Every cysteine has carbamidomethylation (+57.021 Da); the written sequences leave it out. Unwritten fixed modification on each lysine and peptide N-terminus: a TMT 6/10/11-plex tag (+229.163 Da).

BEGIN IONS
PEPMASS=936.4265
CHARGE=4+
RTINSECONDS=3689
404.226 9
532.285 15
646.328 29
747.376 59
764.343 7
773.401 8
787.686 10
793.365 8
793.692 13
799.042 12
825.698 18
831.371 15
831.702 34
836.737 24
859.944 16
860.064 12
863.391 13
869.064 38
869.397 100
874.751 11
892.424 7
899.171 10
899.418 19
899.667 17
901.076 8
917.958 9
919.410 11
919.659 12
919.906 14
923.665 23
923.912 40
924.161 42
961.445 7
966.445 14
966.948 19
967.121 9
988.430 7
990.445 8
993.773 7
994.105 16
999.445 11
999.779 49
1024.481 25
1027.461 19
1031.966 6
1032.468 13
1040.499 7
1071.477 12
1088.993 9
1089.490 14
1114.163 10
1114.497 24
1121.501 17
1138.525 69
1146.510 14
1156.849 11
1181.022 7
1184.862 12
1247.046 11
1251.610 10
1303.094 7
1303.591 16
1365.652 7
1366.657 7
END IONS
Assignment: NSNVEEHLRNNS(+79.97)IDMNNSNINNYTNQQTR
Confidence: fair
Next best: NS(+79.97)NVEEHLRNNSIDMNNSNINNYTNQQTR, speculative
These differ only in where the modification sits.
Measured neutral mass: 3741.677 Da
Annotation (top candidate): y3 (404.226); y4 (532.285); y5 (646.328); y6 (747.376); b17^3+ (764.343); b5 (773.401); b19^3+ (831.371); b19^3+ isotope (831.702); b13-H3PO4^2+ (859.944); b20^3+ (869.064); b20^3+ isotope (869.397); y7-H2O (892.424); b14^2+ (966.445); b14^2+ isotope (966.948); b23^3+ (999.445); y8 (1024.481); b15^2+ (1031.966); b15^2+ isotope (1032.468); b16^2+ (1088.993); b16^2+ isotope (1089.490); y9-NH3 (1121.501); y9 (1138.525); b18-NH3^2+ (1181.022); y10 (1251.610); b20^2+ (1303.094); b20^2+ isotope (1303.591); y11 (1365.652); y11 isotope (1366.657)

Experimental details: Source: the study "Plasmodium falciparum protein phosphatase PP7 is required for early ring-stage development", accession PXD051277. The sample originates from Plasmodium falciparum 3D7. Conditions of this sample: strain: 3D7 DiCre PP7-HA:loxP; material: schizonts (saponin-lysed parasite pellet); medium: RPMI 1640 with Albumax II in human erythrocytes; extract: SMOAC phosphopeptide enrichment, basic reversed-phase fractionation; tmt channels: vehicle (DMSO) vs rapamycin-induced PP7 disruption, 5 each; fraction: fraction 4. Peptides were generated by digestion with trypsin. The peptide ions were fragmented by CID; the mass spectrometer was Orbitrap Eclipse.